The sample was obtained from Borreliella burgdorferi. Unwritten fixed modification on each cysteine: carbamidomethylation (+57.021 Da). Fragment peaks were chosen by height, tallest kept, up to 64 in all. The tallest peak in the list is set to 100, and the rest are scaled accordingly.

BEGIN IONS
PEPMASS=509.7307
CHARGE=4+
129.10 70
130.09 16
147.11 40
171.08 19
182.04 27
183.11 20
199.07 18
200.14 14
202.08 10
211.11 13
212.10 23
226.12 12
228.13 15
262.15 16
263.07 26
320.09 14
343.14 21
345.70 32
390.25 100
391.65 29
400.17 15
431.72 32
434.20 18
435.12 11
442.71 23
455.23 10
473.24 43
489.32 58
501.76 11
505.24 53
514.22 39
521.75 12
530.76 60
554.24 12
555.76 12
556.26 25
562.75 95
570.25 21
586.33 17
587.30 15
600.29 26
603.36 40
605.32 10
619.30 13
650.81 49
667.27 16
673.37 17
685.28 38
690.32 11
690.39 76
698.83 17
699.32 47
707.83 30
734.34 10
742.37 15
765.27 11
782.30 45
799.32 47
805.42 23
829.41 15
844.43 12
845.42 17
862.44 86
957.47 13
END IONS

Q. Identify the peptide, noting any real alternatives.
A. PNKDDDNLDM[Oxidation]GDSNVSRK
Conf.: 0.99

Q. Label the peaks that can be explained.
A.
ion	m/z
y1-H2O	129.10
y1-NH3	130.09
y1	147.11
int(NL-CO)	200.14
int(SN)	202.08
b2	212.10
int(NL)	228.13
int(DM[Oxidation])	263.07
int(DM[Oxidation]G)	320.09
b6^2	343.14
y6^2	345.70
y3	390.25
b7-NH3^2	391.65
b7^2	400.17
y8^2	431.72
int(DM[Oxidation]GD)	435.12
b4	455.23
y9-CH4SO^2	473.24
y4	489.32
y9^2	505.24
b9^2	514.22
y10-CH4SO^2	530.76
y10-NH3^2	554.24
y10^2	562.75
b5	570.25
y5-NH3	586.33
y11-CH4SO^2	587.30
y5	603.36
y11^2	619.30
b6-H2O	667.27
y6-NH3	673.37
b6	685.28
y6	690.39
b7-NH3	782.30
b7	799.32
y7	805.42
y8-H2O	844.43
y8-NH3	845.42
y8	862.44

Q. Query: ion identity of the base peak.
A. That's y3 at m/z 390.25, in other words the last 3 residues (SRK), charge 1+.

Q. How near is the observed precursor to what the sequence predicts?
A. +1.2 ppm, based on a calculated m/z of 509.7301.

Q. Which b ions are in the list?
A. b2, b4, b5, b6, b7 and b9.